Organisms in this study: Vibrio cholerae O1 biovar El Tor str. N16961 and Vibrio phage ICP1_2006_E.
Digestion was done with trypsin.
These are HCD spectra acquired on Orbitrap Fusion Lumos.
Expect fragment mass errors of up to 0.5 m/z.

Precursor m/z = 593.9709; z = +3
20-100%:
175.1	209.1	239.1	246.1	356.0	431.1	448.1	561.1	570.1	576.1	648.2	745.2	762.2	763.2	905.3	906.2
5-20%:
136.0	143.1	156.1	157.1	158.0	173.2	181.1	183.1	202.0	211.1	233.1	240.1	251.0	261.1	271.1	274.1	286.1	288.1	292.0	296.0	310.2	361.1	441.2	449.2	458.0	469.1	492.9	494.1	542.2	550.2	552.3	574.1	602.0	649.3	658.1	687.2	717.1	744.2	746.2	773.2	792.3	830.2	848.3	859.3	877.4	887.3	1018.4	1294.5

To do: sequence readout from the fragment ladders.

The precursor at m/z 593.9709 with charge 3+ has a neutral mass of 1778.891 Da.

The y series is read from the C-terminus and starts from water plus a proton (19.018):
y1 175.1: +156.1 = R
y2 288.1: +113.0 = L/I
y3 448.1: +160.0 = C(+57.02)
y4 561.1: +113.0 = L/I
y5 648.2: +87.1 = S
y6 762.2: +114.0 = N
Step from the final y ion to the whole peptide (MH+): 1017.7 = a gap that this step does not resolve

With a proton (1.007) as the starting point, the b ladder from the N-terminus reads:
b2 261.1: +260.1 = a gap consistent with E + M, or F + L/I, or L/I + M(+15.99), or P + Y
b4 469.1: +208.0 = a gap consistent with A + H
b5 570.1: +101.0 = T
b7 848.3: +278.2 = a gap consistent with D + Y, or F + M, or M + M(+15.99)
b8 905.3: +57.0 = G
b9 1018.4: +113.1 = L/I

From these steps alone: [gap 260.1][gap 208.0]T[gap 278.2]GLNSLC(cam)LR. Each L may be isoleucine.

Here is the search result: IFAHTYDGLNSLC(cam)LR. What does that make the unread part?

- IF: calculated 260.152, observed 260.1
- AH: calculated 208.096, observed 208.0
- YD: calculated 278.090, observed 278.2
The peptide's calculated mass is 1778.877 Da.

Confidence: 99%
Peak assignments:
- 175.1: y1
- 288.1: y2
- 448.1: y3
- 561.1: y4
- 648.2: y5
- 762.2: y6
- 261.1: b2
- 469.1: b4
- 570.1: b5
- 286.1: b5(2+)
- 848.3: b7
- 905.3: b8
- 1018.4: b9
- 271.1: y2-17
- 431.1: y3-17
- 1294.5: y11-17
- 552.3: b5-18
- 887.3: b8-18
- 233.1: a2
- 441.2: a4
- 542.2: a5
- 136.0: imm(Y)
- 449.2: y3 iso1
- 649.3: y5 iso1
- 763.2: y6 iso1
- 906.2: b8 iso1